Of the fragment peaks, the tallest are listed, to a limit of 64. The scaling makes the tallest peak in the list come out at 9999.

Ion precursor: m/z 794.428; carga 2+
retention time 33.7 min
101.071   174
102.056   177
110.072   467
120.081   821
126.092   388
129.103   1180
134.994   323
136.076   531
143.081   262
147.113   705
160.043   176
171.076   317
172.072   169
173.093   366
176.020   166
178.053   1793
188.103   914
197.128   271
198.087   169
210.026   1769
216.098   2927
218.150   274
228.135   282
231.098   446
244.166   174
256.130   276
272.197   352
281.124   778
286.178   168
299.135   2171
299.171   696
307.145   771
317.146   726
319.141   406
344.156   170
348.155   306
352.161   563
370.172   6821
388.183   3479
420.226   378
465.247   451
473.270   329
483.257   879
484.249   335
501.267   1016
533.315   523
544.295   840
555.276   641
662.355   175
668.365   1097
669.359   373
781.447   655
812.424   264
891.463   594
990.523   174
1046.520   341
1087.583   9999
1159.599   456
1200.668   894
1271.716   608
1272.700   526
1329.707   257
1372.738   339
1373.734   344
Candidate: NTTAIPVTQELIC(cam)K
Posterior probability: 99%
Molecular formula: C68H118N18O23S
Calculated monoisotopic mass: 1586.8338 Da
Share of listed intensity explained: 71%
Species: Homo sapiens
Order taken from the database: N1-T2, T8-Q9
Marked peaks:
101.071   174 [imm Q]
102.056   177 [imm E]
110.072   467 [?]
120.081   821 [?]
126.092   388 [?]
129.103   1180 [y1-H2O]
134.994   323 [?]
136.076   531 [?]
143.081   262 [?]
147.113   705 [y1]
160.043   176 [?]
171.076   317 [?]
172.072   169 [?]
173.093   366 [internal TA]
176.020   166 [?]
178.053   1793 [?]
188.103   914 [a2]
197.128   271 [internal PV]
198.087   169 [b2-H2O]
210.026   1769 [?]
216.098   2927 [b2]
218.150   274 [?]
228.135   282 [?]
231.098   446 [?]
244.166   174 [?]
256.130   276 [?]
272.197   352 [?]
281.124   778 [?]
286.178   168 [internal TAI]
299.135   2171 [b3-H2O]
299.171   696 [?]
307.145   771 [y2]
317.146   726 [b3]
319.141   406 [?]
344.156   170 [?]
348.155   306 [?]
352.161   563 [?]
370.172   6821 [b4-H2O]
388.183   3479 [b4]
420.226   378 [y3]
465.247   451 [?]
473.270   329 [a5]
483.257   879 [b5-H2O]
484.249   335 [?]
501.267   1016 [b5]
533.315   523 [y4]
544.295   840 [y9 2+]
555.276   641 [internal PVTQE]
662.355   175 [y5]
668.365   1097 [internal PVTQEL]
669.359   373 [?]
781.447   655 [?]
812.424   264 [?]
891.463   594 [y7]
990.523   174 [y8]
1046.520   341 [?]
1087.583   9999 [y9]
1159.599   456 [?]
1200.668   894 [y10]
1271.716   608 [y11]
1272.700   526 [?]
1329.707   257 [?]
1372.738   339 [?]
1373.734   344 [?]

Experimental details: The sample originates from Homo sapiens. Sample details: strain: HUVEC; material: endothelial cell lysate immunoprecipitate; treatment: untreated; time: 0 min; method: nanoLC-MS/MS Q Exactive, label-free DDA. How were the ions fragmented? By HCD.